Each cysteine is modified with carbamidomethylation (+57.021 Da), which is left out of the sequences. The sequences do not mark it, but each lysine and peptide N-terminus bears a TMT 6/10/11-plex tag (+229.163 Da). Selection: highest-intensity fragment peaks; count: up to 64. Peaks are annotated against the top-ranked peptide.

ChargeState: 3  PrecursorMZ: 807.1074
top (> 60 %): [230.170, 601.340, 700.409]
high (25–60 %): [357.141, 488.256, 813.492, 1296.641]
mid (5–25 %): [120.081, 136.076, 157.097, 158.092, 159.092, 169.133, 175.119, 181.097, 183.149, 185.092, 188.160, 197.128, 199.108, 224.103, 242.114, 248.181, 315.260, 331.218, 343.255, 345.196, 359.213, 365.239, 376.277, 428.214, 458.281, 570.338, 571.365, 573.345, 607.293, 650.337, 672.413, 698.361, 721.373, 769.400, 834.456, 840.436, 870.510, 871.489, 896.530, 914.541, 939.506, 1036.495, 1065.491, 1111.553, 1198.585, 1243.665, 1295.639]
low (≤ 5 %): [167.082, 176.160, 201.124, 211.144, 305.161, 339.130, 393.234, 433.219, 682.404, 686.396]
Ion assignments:
175.119 y1 +R
698.361 y5
769.400 y6 +A
840.436 y7 +A
939.506 y8 +V
1111.553 y10 +GD
1198.585 y11 +S
1295.639 y12 +P
359.213 b1 +E
488.256 b2 +E
601.340 b3 +L
700.409 b4 +V
813.492 b5 +I
914.541 b6 +T
158.092 y1-NH3
305.161 y2-NH3
433.219 y3-NH3
682.404 b4-H2O
896.530 b6-H2O
331.218 a1
573.345 a3
672.413 a4
157.097 internal PS-CO
167.082 internal PS-H2O
181.097 internal TP-H2O
183.149 internal PL-CO
185.092 internal PS
199.108 internal TP
211.144 internal PL
224.103 internal PSG-H2O
242.114 internal PSG
357.141 internal PSGD
120.081 immonium F
230.170 tag ion
1296.641 y12 isotope
Suggested sequence: EELVITPLPSGDVAATFQFR [firm]
Modified residues: only the fixed ones | Chemical formula: C108[13C]4H176N25[15N]O33 | Precursor error: +0.2 ppm | Share of listed intensity explained: 73% | Neutral mass: 2418.300 Da

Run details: Organism: Rattus norvegicus. Experimental condition: material: whole brain. The sample was digested using trypsin. Instrument and fragmentation method: Orbitrap Fusion, HCD.